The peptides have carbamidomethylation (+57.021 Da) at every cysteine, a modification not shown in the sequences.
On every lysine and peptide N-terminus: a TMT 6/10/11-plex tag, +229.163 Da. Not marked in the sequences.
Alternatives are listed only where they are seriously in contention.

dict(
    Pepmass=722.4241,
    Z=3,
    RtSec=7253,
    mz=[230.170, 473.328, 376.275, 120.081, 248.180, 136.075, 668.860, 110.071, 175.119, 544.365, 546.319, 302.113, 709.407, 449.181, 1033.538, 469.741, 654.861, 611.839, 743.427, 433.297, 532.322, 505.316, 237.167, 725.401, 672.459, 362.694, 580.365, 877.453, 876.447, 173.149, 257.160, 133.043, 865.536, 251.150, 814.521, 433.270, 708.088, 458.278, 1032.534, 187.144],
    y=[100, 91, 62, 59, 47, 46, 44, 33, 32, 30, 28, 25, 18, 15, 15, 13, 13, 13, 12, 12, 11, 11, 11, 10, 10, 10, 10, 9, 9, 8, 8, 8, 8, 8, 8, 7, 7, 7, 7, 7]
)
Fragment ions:
immonium F	120.081
intact tag	230.170
y2++	237.167
y1	376.275
b3++	433.270
y2	473.328
y3	544.365
b5++	546.319
b3	865.536
First choice: FKMPEM(ox)NIRAPK [fairly confident]
Molecular formula: C89[13C]12H168N21[15N]3O23S2
Cleavages seen: 5 of 11

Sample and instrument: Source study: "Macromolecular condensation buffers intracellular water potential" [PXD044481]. Species of origin: Mus musculus. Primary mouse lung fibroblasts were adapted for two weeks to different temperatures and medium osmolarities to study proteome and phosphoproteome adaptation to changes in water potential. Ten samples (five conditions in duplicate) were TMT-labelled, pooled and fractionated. The sample: material: primary lung fibroblasts; tmt channels: control, hypoosmotic, hyperosmotic, low temperature, high temperature (duplicates) mixed in one run. Digestion: trypsin. For these measurements the instrument was Q Exactive and fragmentation was done by HCD.